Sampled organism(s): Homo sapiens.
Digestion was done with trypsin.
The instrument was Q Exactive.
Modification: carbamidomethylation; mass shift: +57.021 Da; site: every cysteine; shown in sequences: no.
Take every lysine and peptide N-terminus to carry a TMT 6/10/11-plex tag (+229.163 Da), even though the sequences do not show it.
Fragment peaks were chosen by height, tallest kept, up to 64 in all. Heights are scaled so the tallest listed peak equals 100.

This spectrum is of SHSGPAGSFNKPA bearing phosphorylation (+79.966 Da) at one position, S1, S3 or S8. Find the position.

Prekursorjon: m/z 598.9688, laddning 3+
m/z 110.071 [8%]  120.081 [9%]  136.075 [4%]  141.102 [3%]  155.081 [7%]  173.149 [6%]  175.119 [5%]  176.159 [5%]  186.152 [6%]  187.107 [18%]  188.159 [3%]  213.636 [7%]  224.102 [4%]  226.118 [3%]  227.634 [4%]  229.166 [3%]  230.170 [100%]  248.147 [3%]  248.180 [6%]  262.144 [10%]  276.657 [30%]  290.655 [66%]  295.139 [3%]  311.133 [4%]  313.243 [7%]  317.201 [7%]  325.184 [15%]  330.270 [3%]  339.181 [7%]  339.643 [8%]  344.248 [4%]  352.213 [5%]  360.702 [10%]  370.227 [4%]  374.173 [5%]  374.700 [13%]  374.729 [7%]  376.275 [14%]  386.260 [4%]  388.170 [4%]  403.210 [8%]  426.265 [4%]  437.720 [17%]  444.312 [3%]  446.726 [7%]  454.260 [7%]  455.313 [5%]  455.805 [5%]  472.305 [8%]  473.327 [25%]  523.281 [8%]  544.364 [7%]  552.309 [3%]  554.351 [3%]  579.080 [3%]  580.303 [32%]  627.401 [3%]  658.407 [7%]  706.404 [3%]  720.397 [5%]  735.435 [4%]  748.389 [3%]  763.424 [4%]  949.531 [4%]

A fit to b2++ at 227.634, b1 at 317.201 and b2 at 454.260 is obtained with S3 and not with S1. Placement on S3 fits b3++ at 311.133, b4++ at 339.643 and b5++ at 388.170; placement on S8 does not. Position of the modification: S3. Written out: SHS[+79.9663]GPAGSFNKPA.

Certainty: high, 99%
Interpreted peaks: 187.107 [y2 +PA]; 544.364 [y3 +K]; 658.407 [y4 +N]; 949.531 [y7 +GSF]; 317.201 [b1 +S]; 454.260 [b2 +H]; 227.634 [b2++]; 311.133 [b3++ +S[+79.9663]]; 339.643 [b4++ +G]; 388.170 [b5++ +P]; 523.281 [b3-H3PO4]; 262.144 [b3-H3PO4++]; 580.303 [b4-H3PO4]; 290.655 [b4-H3PO4++]; 339.181 [b5-H3PO4++]; 748.389 [b6-H3PO4]; 374.700 [b6-H3PO4++]; 403.210 [b7-H3PO4++]; 446.726 [b8-H3PO4++]; 426.265 [a2]; 155.081 [GP internal]; 226.118 [GPA internal]; 444.312 [NK-CO internal]; 455.313 [KP internal]; 472.305 [NK internal]; 706.404 [SFNK internal]; 110.071 [Imm-H]; 120.081 [Imm-F]; 230.170 [whole tag]